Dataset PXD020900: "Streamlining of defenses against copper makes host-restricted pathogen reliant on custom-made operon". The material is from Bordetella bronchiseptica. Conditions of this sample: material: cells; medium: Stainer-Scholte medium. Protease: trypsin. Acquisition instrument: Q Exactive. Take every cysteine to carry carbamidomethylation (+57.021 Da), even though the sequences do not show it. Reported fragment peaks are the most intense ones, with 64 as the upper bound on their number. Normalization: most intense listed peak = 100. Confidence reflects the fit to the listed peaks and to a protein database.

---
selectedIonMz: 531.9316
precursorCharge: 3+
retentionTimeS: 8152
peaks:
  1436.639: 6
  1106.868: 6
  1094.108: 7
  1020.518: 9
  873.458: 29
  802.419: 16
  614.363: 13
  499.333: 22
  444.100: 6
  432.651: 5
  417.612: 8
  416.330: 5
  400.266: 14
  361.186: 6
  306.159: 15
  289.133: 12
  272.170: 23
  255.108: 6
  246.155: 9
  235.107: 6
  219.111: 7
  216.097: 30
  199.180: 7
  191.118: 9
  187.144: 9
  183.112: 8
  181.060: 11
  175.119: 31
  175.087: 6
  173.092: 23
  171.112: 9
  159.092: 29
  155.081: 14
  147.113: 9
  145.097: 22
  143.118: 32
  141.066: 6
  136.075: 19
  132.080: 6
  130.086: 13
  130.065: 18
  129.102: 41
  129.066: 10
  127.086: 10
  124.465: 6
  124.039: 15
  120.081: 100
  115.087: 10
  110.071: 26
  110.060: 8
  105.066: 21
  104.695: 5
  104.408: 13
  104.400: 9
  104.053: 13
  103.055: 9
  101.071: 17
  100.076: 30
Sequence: ATSQWFAGMDVKPR
Chance of being right: 0.99
Lower-ranked matches: none in contention
Chemical formula: C71H108N20O20S; Explained intensity: 49%; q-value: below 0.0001; Observed mass: 1592.773 Da
Assignments:
imm. F: 120.081
y(1): 175.119
int SQ: 216.097
y(8): 873.458
imm. W: 159.092
b(2): 173.092
y(2): 272.170
a(2): 145.097
y(4): 499.333
imm. Q: 101.071
y(7): 802.419
b(2)-H2O: 155.081
y(3): 400.266
imm. M: 104.053
y(5): 614.363
int AG: 129.066
int FA-CO: 191.118
y(9): 1020.518
int FA: 219.111